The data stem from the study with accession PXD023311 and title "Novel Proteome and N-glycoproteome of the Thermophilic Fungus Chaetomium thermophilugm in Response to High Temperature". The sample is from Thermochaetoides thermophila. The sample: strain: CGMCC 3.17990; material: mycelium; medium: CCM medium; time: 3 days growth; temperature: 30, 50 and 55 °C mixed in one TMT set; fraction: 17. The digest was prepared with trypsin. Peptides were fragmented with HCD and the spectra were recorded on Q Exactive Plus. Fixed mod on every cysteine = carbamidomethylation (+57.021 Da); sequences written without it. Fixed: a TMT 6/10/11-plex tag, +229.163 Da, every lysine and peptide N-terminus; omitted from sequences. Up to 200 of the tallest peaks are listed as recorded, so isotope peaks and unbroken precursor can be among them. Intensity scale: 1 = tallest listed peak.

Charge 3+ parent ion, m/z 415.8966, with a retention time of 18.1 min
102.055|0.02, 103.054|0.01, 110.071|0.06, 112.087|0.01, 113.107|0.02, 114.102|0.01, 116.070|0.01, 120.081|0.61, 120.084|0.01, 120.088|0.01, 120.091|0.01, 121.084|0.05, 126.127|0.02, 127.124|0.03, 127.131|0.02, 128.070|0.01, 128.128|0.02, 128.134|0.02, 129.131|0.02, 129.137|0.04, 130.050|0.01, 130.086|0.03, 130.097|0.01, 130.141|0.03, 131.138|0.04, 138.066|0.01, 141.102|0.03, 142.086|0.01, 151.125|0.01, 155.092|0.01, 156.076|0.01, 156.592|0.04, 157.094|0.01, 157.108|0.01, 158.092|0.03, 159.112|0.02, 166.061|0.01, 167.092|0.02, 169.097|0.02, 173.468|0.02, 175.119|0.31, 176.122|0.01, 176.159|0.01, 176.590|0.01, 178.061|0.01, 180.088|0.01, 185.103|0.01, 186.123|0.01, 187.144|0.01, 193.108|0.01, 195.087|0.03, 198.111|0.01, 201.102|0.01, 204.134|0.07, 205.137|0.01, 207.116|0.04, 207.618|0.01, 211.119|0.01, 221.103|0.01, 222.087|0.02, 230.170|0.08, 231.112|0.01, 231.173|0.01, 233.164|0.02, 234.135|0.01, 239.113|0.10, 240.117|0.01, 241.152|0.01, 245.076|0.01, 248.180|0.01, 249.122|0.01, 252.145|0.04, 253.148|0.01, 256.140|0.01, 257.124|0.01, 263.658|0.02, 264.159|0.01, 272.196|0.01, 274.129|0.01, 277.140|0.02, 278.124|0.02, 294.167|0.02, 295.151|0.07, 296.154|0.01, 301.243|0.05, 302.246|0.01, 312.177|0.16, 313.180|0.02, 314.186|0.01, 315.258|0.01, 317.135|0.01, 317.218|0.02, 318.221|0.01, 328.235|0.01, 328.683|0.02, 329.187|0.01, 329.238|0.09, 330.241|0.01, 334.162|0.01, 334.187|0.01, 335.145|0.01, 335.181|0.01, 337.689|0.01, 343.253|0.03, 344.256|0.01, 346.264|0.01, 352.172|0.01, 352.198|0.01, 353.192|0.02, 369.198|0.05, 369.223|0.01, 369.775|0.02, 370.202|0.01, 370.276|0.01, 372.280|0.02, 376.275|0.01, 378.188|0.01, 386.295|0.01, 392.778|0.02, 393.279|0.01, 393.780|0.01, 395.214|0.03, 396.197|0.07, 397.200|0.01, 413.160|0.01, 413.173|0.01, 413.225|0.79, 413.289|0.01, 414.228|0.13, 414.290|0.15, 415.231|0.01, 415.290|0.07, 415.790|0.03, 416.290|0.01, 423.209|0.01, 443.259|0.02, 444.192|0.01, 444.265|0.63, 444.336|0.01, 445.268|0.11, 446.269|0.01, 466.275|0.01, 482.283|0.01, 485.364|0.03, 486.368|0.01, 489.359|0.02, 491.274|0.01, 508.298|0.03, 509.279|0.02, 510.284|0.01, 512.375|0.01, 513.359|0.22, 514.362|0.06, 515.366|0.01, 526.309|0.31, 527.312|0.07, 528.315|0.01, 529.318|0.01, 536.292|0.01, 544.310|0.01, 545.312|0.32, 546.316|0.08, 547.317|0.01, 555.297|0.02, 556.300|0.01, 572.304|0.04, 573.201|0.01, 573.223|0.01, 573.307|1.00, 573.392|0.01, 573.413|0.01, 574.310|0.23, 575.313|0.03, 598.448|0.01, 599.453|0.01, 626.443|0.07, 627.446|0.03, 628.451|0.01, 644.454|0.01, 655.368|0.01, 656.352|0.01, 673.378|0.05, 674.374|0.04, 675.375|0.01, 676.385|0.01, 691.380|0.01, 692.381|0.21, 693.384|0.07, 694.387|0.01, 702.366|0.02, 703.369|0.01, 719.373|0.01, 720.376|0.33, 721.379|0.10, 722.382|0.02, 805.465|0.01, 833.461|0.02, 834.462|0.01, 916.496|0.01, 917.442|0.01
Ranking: {"VDEFITHR": "99%"}
Formula: C53[13C]4H89N14[15N]O16
Precursor error: -2.9 ppm
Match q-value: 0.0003
Protein's organism: Chaetomium thermophilum
Assignments: 102.055 is imm E, 110.071 is imm H, 112.087 is imm R-NH3, 120.081 is imm F, 126.127 is reporter, 127.124 is reporter, 127.131 is reporter, 128.128 is reporter, 128.134 is reporter, 129.131 is reporter, 129.137 is reporter, 130.141 is reporter, 131.138 is reporter, 156.592 is y2++, 157.094 is y2++ iso1, 157.108 is y1-H2O, 158.092 is y1-NH3, 175.119 is y1, 176.122 is y1 iso1, 198.111 is y3-H2O++, 207.116 is y3++, 207.618 is y3++ iso1, 211.119 is internal-TH-CO, 221.103 is internal-TH-H2O, 230.170 is cleaved tag, 231.173 is cleaved tag iso1, 239.113 is internal-TH, 240.117 is internal-TH iso1, 245.076 is internal-DE, 263.658 is y4++, 264.159 is y4++ iso1, 294.167 is y2-H2O, 295.151 is y2-NH3, 296.154 is y2-NH3 iso1, 301.243 is a1, 302.246 is a1 iso1, 312.177 is y2, 313.180 is y2 iso1, 329.238 is b1, 330.241 is b1 iso1, 334.187 is internal-ITH-H2O, 352.198 is internal-ITH, 395.214 is y3-H2O, 396.197 is y3-NH3, 397.200 is y3-NH3 iso1, 413.225 is y3, 414.228 is y3 iso1, 415.231 is y3 iso2, 444.265 is b2, 445.268 is b2 iso1, 446.269 is b2 iso2, 508.298 is y4-H2O, 509.279 is y4-NH3, 510.284 is y4-NH3 iso1, 526.309 is y4, 527.312 is y4 iso1, 528.315 is y4 iso2, 529.318 is y4 iso3, 545.312 is a3, 546.316 is a3 iso1, 547.317 is a3 iso2, 555.297 is b3-H2O, 556.300 is b3-H2O iso1, 573.307 is b3, 574.310 is b3 iso1, 575.313 is b3 iso2, 655.368 is y5-H2O, 656.352 is y5-NH3, 673.378 is y5, 692.381 is a4, 693.384 is a4 iso1, 694.387 is a4 iso2, 702.366 is b4-H2O, 703.369 is b4-H2O iso1, 720.376 is b4, 721.379 is b4 iso1, 722.382 is b4 iso2, 805.465 is a5, 833.461 is b5, 834.462 is b5 iso1, 916.496 is b6-H2O, 917.442 is y7